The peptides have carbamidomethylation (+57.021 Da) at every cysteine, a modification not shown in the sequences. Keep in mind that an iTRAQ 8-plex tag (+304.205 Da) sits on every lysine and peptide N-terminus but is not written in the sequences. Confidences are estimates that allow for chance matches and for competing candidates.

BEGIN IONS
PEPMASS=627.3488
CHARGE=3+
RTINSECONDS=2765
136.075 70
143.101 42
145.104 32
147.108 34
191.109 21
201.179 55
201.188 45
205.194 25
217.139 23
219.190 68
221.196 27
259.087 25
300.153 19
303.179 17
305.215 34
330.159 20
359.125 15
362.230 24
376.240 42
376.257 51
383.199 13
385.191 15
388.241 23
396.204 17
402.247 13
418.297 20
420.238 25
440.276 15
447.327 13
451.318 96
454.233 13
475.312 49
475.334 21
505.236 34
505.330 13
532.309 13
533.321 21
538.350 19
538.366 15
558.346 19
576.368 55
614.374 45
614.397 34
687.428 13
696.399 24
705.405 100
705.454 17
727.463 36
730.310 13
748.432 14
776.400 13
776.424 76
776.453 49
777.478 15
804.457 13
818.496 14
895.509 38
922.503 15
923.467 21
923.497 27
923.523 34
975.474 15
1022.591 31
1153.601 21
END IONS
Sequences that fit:
  AVTEAFVMLYK [secure, 99%]
Modified residues: only the fixed ones; Chemical formula: C74[13C]14H142N18[15N]2O22S; Precursor error: -26.2 ppm; Backbone bonds with an ion: 10 of 10; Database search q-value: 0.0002
Assignments: 136.08 imm Y | 305.22 intact tag | 376.26 b1 | 447.33 a2 | 451.32 y1 | 475.31 b2 | 558.35 b3-H2O | 576.37 b3 | 614.37 y2 | 705.41 b4 | 727.46 y3 | 776.45 b5 | 895.51 a6 | 923.52 b6 | 1022.59 b7 | 1153.60 b8

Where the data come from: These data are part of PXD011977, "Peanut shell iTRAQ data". In terms of species, the sample is from Arachis hypogaea. Recorded for this sample: run type: fraction series; material: shell; extract: high-pH reversed-phase peptide fraction; itraq channels: mixed treatment conditions. Proteins were subjected to digestion with trypsin. Note that the instrument was TripleTOF 5600.